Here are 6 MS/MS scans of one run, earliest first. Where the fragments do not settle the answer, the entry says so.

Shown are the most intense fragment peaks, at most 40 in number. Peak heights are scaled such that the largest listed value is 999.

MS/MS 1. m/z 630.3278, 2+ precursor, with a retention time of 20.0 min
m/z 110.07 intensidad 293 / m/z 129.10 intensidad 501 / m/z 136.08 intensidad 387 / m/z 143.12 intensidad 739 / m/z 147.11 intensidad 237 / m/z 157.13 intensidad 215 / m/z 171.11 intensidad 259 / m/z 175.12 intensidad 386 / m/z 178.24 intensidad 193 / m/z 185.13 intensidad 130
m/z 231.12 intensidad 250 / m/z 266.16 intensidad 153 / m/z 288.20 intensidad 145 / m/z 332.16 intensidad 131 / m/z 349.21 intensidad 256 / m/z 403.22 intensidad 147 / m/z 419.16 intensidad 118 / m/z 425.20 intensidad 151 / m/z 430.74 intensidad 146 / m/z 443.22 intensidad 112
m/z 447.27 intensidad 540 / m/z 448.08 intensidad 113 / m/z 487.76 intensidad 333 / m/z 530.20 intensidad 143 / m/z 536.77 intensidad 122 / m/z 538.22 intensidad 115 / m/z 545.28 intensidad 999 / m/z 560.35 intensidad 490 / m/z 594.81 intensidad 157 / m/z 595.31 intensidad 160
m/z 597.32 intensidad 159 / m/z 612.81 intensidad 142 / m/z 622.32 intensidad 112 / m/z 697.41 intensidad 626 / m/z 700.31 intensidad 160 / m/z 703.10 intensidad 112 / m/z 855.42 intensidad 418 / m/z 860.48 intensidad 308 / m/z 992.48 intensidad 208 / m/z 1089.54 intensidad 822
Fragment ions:
* 110.07 = imm. H
* 136.08 = imm. Y
* 143.12 = a2
* 171.11 = b2
* 175.12 = y1
* 349.21 = y6(2+)
* 430.74 = y7(2+)
* 447.27 = y4
* 487.76 = y8(2+)
* 530.20 = N[+0.9840]NYH internal
* 536.77 = y9-NH3(2+)
* 545.28 = y9(2+)
* 560.35 = y5
* 594.81 = y10(2+)
* 595.31 = y10(2+) M+1
* 697.41 = y6
* 700.31 = b6
* 860.48 = y7
* 1089.54 = y9
Proposed peptides:
1. AVN[+0.9840]NYHISGKR (prob. 90%)
2. AVNN[+0.9840]YHISGKR (prob. 5%)
These differ only in where the modification sits.
Modifications: deamidation on N3
Monoisotopic mass: 1258.6418 Da
Neutral mass: 1258.641 Da
Stretches of unproven order: S8-K10

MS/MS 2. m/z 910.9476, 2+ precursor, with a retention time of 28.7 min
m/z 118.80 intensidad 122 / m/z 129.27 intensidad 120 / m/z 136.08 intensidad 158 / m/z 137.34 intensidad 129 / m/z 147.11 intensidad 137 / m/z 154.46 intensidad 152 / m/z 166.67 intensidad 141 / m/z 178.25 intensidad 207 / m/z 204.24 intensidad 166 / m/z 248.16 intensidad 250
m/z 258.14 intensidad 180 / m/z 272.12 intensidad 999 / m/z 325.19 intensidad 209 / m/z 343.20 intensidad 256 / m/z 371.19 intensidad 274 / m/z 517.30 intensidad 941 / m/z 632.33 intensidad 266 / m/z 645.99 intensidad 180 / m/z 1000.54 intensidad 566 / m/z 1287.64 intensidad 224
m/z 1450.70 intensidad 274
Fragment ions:
* 136.08 = imm. Y
* 147.11 = y1
* 248.16 = y2
* 272.12 = b3
* 343.20 = a4
* 371.19 = b4
* 517.30 = y5
* 632.33 = y6
* 1000.54 = y9
* 1287.64 = y12
* 1450.70 = y13
Proposed peptides:
1. VDGVYTADPE[+14.0157]KDPTATK (prob. 80%)
Neutral mass: 1819.881 Da

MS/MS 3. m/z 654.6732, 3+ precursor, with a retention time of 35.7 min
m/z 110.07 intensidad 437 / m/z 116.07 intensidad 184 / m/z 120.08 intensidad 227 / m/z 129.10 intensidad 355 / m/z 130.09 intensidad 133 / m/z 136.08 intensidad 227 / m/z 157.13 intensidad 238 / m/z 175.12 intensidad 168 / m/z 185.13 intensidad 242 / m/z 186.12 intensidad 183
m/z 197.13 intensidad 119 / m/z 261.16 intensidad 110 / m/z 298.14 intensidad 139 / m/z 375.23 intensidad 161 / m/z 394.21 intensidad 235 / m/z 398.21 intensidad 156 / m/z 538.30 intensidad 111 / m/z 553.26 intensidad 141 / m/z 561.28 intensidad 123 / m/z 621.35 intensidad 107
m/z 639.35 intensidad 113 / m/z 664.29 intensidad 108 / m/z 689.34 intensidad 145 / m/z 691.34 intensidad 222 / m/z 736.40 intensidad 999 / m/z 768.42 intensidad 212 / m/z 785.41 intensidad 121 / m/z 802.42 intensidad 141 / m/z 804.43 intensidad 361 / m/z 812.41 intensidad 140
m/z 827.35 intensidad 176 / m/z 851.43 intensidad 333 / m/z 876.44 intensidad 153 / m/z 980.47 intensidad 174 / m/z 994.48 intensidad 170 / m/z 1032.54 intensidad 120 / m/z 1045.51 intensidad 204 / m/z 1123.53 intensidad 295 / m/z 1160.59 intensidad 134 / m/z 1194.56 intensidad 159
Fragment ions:
* 110.07 = imm. H
* 129.10 = y1-H2O
* 130.09 = y1-NH3
* 136.08 = imm. Y
* 261.16 = y2
* 298.14 = PAE internal
* 394.21 = b3
* 398.21 = y3
* 561.28 = y4
* 689.34 = y5
* 691.34 = b6
* 802.42 = y6
* 804.43 = b7
* 851.43 = b14(2+)
* 1032.54 = b9
* 1045.51 = y8
* 1160.59 = b10
Proposed peptides:
1. LE[+14.0157]HPAELIDQIQYHNK (prob. 85%)
Modifications: methylation on E2
Monoisotopic mass: 1961.0007 Da
Neutral mass: 1960.998 Da
Stretches of unproven order: L1-H3, P4-E6, N15-K16

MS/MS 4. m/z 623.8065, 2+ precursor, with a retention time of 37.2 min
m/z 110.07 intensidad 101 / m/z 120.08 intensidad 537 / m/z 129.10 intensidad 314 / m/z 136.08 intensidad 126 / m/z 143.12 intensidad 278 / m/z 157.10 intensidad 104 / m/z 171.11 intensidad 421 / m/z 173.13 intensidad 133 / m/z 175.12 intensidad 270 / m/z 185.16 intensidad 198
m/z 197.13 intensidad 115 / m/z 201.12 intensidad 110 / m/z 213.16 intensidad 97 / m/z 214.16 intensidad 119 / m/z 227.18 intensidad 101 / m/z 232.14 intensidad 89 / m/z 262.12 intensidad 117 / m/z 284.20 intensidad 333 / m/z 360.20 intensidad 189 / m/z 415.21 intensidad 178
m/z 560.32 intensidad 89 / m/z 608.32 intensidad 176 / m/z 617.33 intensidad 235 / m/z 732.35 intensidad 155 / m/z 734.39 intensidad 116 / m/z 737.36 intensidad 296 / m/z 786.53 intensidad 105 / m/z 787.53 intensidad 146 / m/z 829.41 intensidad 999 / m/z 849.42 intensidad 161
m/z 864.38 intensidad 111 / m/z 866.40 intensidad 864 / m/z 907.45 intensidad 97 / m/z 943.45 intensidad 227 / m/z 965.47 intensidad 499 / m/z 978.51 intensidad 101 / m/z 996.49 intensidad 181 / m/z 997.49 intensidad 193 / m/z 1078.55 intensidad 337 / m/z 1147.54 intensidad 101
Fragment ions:
* 120.08 = imm. F
* 129.10 = a2
* 157.10 = b2
* 175.12 = y1
* 232.14 = y2
* 415.21 = y7(2+)
* 617.33 = y5
* 732.35 = y6
* 829.41 = y7
* 943.45 = y8
* 1147.54 = y10
Proposed peptides:
1. VGFNPDEE[+14.0157]IGR (prob. 45%)
2. VGFNPDE[+14.0157]EIGR (prob. 45%)
These differ only in where the modification sits.
Neutral mass: 1245.598 Da

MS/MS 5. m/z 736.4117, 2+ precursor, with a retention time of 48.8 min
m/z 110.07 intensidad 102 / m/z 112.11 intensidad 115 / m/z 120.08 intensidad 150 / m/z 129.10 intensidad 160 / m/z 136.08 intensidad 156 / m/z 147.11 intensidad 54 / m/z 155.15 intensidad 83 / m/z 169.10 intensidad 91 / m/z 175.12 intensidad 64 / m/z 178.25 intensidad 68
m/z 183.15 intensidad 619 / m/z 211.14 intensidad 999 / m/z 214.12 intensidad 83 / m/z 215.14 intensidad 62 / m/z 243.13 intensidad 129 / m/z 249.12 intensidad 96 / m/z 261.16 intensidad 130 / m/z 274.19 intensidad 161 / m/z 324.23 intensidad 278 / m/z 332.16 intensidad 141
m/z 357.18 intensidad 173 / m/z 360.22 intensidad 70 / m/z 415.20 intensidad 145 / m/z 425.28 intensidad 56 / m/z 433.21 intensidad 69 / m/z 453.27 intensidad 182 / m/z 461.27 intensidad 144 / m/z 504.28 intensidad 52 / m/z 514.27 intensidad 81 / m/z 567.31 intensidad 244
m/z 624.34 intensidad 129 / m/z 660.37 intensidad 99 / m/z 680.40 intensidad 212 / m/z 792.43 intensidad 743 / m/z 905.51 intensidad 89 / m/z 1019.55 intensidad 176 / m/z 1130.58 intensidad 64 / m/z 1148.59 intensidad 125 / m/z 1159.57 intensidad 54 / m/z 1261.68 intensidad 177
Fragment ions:
* 112.11 = a1
* 129.10 = y1-H2O
* 136.08 = imm. Y
* 147.11 = y1
* 169.10 = PA internal
* 183.15 = a2
* 211.14 = b2
* 214.12 = VN internal
* 215.14 = LE-CO internal
* 243.13 = LE internal
* 261.16 = y2
* 324.23 = b3
* 332.16 = PAY internal
* 357.18 = LEN internal
* 360.22 = y3
* 425.28 = a4
* 433.21 = PAYT internal
* 453.27 = b4
* 461.27 = y4
* 567.31 = b5
* 624.34 = y5
* 680.40 = b6
* 792.43 = y7
* 905.51 = y8
* 1019.55 = y9
* 1130.58 = y10-H2O
* 1148.59 = y10
* 1261.68 = y11
Proposed peptides:
1. [+26.0157]-LALENLPAYTVNK (prob. 85%)
Modifications: an acetaldehyde adduct on the N-terminus
Monoisotopic mass: 1470.8082 Da
Neutral mass: 1470.809 Da
Stretches of unproven order: L1-A2, P7-A8

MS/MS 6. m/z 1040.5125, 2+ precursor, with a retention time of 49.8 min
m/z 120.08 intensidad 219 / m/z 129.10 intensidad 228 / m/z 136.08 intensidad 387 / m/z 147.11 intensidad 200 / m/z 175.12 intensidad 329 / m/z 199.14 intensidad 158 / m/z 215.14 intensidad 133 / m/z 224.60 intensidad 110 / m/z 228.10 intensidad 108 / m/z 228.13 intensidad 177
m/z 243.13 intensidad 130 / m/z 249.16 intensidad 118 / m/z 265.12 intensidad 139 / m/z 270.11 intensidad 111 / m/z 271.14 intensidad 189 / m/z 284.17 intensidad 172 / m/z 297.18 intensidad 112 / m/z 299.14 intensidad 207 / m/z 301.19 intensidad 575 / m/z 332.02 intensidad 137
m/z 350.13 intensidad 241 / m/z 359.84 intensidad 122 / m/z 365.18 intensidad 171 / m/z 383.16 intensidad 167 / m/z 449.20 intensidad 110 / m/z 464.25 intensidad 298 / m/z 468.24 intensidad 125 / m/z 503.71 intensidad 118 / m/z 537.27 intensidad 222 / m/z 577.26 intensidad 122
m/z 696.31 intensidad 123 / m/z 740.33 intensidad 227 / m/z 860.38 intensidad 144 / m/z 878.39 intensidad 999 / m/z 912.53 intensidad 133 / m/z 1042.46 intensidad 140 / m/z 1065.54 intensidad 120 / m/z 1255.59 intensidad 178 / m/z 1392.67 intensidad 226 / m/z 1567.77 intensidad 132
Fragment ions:
* 129.10 = y1-H2O
* 136.08 = imm. Y
* 147.11 = y1
* 215.14 = a2
* 228.13 = GVA internal
* 243.13 = b2
* 271.14 = NGV internal
* 365.18 = y2
* 449.20 = y3-NH3
* 537.27 = y4
* 860.38 = y7-H2O
* 878.39 = y7
* 1255.59 = y10
* 1567.77 = y13
Proposed peptides:
1. IENGVAQLLTYPEDATW[+31.9898]K (prob. 40%)
Neutral mass: 2079.010 Da

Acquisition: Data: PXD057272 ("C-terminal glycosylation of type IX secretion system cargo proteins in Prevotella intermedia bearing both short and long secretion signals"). The sample derives from Prevotella intermedia ATCC 25611 = DSM 20706. Recorded for this sample: strain: ATCC 25611; medium: brain-heart infusion and tryptic soy broth with hemin, vitamin K and cysteine; time: 24 h growth. Protein cleavage by trypsin. The instrument used was Orbitrap Fusion Lumos.